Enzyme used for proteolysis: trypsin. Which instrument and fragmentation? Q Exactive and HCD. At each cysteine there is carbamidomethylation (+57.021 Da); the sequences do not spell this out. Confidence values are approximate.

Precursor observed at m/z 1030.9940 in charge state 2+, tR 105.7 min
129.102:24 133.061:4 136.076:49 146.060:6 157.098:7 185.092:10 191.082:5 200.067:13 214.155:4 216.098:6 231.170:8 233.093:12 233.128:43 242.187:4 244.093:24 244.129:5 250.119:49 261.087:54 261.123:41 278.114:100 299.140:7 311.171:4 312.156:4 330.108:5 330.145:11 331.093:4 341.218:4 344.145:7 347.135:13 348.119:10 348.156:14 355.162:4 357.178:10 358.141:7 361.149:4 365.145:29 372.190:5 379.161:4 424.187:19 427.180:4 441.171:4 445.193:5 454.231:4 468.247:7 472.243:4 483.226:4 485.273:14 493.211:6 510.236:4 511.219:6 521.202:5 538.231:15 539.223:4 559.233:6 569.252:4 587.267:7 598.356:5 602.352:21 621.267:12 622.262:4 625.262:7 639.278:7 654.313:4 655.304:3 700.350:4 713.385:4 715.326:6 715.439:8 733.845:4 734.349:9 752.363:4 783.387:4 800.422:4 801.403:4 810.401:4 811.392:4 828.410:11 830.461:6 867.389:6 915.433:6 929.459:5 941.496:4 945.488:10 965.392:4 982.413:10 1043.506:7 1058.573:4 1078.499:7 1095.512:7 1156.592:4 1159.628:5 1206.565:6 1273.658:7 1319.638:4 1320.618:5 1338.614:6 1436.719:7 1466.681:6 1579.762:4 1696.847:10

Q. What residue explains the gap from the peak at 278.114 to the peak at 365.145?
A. The observed gap, 87.031, agrees with the residue mass of serine (S), 87.032.

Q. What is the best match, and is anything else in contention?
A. NYSPYYNTIDDLKDQIV (confidence 99%)

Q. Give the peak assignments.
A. 231.170 y2, 602.352 y5, 715.439 y6, 830.461 y7, 945.488 y8, 1058.573 y9, 1159.628 y10, 1273.658 y11, 1436.719 y12, 1696.847 y14, 278.114 b2, 365.145 b3, 625.262 b5, 341.218 y3-H2O, 261.087 b2-NH3, 347.135 b3-H2O, 348.119 b3-NH3, 250.119 a2, 330.145 int. YSP-H2O, 344.145 int. IDD, 348.156 int. YSP, 357.178 int. DQI, 361.149 int. YNT-H2O, 372.190 int. KDQ, 379.161 int. YNT, 424.187 int. PYY, 445.193 int. TIDD, 472.243 int. DDLK, 485.273 int. LKDQ, 511.219 int. YSPY, 538.231 int. PYYN, 639.278 int. PYYNT, 752.363 int. PYYNTI, 136.076 imm. Y

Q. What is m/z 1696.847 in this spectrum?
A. The peak at m/z 1696.847 is assigned to y14, which represents the last 14 residues (PYYNTIDDLKDQIV), charge 1+.

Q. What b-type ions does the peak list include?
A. b2, b3 and b5.